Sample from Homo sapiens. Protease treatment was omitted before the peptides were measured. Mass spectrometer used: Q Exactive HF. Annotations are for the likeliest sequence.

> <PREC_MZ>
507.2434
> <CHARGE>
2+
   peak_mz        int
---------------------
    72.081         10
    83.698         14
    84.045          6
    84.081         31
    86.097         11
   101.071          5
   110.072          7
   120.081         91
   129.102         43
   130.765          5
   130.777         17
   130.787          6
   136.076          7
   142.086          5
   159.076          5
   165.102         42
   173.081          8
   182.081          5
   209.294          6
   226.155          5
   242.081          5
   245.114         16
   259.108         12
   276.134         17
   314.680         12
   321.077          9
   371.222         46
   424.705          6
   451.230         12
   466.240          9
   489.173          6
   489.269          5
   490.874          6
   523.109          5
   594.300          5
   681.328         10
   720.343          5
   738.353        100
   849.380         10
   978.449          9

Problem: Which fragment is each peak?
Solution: 84.05 -> immonium Q-NH3 | 101.07 -> immonium Q | 120.08 -> immonium F | 136.08 -> immonium Y | 182.08 -> y1 | 259.11 -> b2-NH3 | 276.13 -> b2 | 424.71 -> y8-H2O++ | 466.24 -> y4 | 594.30 -> y5 | 681.33 -> y6 | 720.34 -> y7-H2O | 738.35 -> y7 | 849.38 -> y8-NH3

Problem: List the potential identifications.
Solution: FQGSQGRAY, confident, 99%